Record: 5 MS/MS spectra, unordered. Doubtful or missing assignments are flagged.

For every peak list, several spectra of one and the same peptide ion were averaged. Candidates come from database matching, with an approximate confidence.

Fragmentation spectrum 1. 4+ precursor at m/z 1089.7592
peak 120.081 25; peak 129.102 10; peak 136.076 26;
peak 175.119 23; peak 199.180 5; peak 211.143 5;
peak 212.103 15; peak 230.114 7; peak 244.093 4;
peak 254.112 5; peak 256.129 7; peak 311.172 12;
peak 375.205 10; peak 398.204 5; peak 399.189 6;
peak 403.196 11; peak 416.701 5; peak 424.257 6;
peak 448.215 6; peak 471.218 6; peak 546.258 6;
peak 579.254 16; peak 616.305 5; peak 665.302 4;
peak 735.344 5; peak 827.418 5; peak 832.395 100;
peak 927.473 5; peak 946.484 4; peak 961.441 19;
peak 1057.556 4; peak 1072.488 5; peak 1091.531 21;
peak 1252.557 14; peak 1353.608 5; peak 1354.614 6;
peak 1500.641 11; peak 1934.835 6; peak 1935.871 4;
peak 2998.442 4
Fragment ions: y1 +R 175.119 | y4 +SAD 448.215 | y5 +M 579.254 | y7 +GV 735.344 | y8 +P 832.395 | y8++ 416.701 | y9 +E 961.441 | y11 +YQ 1252.557 | y12 +T 1353.608 | y17 1934.835 | b4 399.189 | b5 +F 546.258 | internal PN 212.103 | internal DQ 244.093 | internal PSA 256.129 | internal PNV 311.172 | internal PSAF 403.196 | internal PNVL 424.257 | immonium F 120.081 | immonium Y 136.076 | y12 isotope 1354.614
Best match: Q[-17.0265]TSVFAPNVLILDQN[+0.9840]M[+15.9949]TPSAFFPSSYFTYQEPGVMSADR - 75%; alternatively Q[-17.0265]TSVFAPN[+0.9840]VLILDQNM[+15.9949]TPSAFFPSSYFTYQEPGVMSADR - 15%

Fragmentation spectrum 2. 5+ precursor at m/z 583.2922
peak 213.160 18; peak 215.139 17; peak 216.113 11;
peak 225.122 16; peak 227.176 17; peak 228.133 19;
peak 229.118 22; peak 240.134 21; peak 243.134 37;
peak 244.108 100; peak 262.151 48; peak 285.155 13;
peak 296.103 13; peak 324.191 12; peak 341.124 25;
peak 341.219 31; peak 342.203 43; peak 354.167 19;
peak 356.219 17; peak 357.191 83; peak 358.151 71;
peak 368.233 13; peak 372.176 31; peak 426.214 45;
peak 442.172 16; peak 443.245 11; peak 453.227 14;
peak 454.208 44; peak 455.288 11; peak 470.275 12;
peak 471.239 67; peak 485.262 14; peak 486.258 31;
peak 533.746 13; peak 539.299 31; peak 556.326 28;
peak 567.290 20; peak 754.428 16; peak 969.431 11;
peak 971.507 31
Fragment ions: y8 971.507 | y8++ 486.258 | b2-NH3 225.122 | a3 342.203
Best match: QLQSALVETAQNNQDAVMPGYTHLQR - 60%; alternatively something unlisted - 40%

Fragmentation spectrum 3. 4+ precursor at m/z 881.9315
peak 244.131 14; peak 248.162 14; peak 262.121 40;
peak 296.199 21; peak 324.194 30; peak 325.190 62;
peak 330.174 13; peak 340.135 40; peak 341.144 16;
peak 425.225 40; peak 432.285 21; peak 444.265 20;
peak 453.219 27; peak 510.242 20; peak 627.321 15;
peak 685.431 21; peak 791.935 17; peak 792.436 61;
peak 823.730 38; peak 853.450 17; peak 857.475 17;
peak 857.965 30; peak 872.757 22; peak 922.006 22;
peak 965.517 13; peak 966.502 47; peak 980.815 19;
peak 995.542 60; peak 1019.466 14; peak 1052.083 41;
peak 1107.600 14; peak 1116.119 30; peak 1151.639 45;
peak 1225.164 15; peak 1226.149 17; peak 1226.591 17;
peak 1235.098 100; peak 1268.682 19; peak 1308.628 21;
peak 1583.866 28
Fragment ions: y2 +TK 248.162 | y4 +IA 432.285 | y15++ 853.450 | y21++ 1235.098 | y21+++ 823.730 | y22++ +F 1308.628 | y22+++ 872.757 | y25+++ +PNL 980.815 | b3 +Q[-17.0265]VI 324.194 | y21-NH3++ 1226.591 | a3 296.199 | internal PNL 325.190
Best match: Q[-17.0265]VIFNPNLFPYENMEGKIDRPEEYADIATK - 60%; alternatively something unlisted - 40%

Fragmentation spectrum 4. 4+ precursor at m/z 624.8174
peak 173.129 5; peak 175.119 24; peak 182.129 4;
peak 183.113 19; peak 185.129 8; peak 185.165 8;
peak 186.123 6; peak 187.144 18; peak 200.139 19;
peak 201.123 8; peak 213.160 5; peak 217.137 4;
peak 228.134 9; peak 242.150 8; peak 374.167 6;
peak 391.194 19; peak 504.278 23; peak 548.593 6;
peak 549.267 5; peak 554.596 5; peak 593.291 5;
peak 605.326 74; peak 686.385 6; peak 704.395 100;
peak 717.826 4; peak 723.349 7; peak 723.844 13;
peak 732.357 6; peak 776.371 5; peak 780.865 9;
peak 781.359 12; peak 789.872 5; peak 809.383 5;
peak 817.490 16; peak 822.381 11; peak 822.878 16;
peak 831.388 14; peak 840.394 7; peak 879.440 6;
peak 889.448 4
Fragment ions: y1 +R 175.119 | y3 +TD 391.194 | y4 +I 504.278 | y5 +T 605.326 | y6 +V 704.395 | b2 +QV 228.134 | b14++ 732.357 | b15++ +N[+0.9840] 789.872 | b16++ +T 840.394 | y3-NH3 374.167 | y6-H2O 686.385 | b8-H2O 776.371 | b9-H2O 889.448 | b12-NH3++ 593.291 | b14-H2O++ 723.349 | b14-NH3++ 723.844 | b15-H2O++ 780.865 | b15-NH3++ 781.359 | b16-H2O++ 831.388 | a2 200.139 | internal VT-CO 173.129 | internal VT-H2O 183.113 | internal IV-CO 185.165 | internal VT 201.123 | internal IV 213.160
Best match: QVSDGVAHIHASFNN[+0.9840]TIVTITDR - 65%; alternatively QVSDGVAHIHASFN[+0.9840]NTIVTITDR - 25%

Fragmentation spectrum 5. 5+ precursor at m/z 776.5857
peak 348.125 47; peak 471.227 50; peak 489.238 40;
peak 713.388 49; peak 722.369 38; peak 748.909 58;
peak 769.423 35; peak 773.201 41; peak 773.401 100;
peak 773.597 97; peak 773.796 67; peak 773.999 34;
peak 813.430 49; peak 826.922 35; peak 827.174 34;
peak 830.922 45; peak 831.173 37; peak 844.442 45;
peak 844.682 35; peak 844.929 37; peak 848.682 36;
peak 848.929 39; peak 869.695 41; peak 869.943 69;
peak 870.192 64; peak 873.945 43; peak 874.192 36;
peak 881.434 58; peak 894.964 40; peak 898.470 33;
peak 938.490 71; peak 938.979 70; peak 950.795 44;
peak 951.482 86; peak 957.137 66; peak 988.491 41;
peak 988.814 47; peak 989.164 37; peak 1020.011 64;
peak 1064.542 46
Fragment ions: y12++ 713.388 | y13++ +A 748.909 | y14++ +E 813.430 | y15++ +Y 894.964 | y17++ +YS 1020.011 | b4 489.238 | b4-H2O 471.227
Best match: Q[-17.0265]YITALNIIHYM[+15.9949]HDKYSYEASLMALHDRDVIR - 90%

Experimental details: Material from Escherichia coli was analysed. Fragmentation used: HCD.